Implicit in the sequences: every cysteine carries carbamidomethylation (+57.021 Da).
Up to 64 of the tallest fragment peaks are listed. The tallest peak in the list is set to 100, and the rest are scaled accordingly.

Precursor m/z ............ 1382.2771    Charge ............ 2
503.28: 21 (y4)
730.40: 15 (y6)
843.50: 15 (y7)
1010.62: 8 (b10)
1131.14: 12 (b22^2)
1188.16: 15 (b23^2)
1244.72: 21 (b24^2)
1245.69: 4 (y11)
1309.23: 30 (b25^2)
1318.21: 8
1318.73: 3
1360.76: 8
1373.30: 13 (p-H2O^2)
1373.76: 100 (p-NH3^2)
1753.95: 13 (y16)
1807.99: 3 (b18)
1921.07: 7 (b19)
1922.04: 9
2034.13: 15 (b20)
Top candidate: GKLTGNAIRVPTPNVSMAILNLNLEK (0.90)
Mods: none
Molecular formula: C121H211N35O36S
Monoisotopic mass: 2762.5477 Da
Precursor error: -2.9 ppm
Intensity explained: 91%
Measured neutral mass: 2762.540 Da
Residues whose order the peaks leave open: G1-V10, P11-V15, S16-A18, N21-L22

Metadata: The sample was obtained from Pseudomonas putida KT2440. Peptides were produced with trypsin as the protease. Data acquired on LTQ Orbitrap XL.